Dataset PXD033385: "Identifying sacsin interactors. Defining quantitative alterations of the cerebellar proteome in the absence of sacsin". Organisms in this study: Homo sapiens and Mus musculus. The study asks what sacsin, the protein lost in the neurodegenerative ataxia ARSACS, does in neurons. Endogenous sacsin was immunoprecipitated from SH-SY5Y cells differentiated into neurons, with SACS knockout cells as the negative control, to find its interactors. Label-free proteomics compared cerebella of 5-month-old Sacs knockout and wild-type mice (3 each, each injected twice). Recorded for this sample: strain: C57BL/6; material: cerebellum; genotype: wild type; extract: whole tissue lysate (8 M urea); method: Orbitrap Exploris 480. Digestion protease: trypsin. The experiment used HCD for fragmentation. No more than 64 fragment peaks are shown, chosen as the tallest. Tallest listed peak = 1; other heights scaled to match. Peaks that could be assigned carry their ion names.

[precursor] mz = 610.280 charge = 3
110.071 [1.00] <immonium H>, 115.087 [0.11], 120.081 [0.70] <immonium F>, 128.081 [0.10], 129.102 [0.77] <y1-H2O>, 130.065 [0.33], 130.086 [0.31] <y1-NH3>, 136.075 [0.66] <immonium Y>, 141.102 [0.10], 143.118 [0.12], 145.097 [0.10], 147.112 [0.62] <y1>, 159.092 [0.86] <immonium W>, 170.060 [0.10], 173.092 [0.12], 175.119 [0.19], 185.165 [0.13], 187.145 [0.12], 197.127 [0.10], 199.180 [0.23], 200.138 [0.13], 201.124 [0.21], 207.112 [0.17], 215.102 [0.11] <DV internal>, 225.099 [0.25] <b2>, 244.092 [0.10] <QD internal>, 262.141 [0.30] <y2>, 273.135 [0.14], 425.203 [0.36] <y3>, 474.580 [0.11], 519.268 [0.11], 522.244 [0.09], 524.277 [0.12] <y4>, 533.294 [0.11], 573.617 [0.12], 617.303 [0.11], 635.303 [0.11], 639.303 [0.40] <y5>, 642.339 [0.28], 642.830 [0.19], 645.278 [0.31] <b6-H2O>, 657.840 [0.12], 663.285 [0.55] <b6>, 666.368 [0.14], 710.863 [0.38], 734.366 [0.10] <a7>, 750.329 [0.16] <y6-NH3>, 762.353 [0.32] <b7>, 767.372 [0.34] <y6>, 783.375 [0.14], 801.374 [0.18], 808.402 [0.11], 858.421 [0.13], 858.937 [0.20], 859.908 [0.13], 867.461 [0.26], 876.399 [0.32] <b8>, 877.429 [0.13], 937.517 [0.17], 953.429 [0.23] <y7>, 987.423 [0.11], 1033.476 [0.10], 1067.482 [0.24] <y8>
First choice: HSFFSGVNWQDVYDK
Conf.: very high, 99%
Alternative assignments: nothing close
Mods: none
Elemental formula: C85H113N21O25
Intensity explained: 60%
Backbone bonds with an ion: 10 of 14
Neutral mass: 1827.818 Da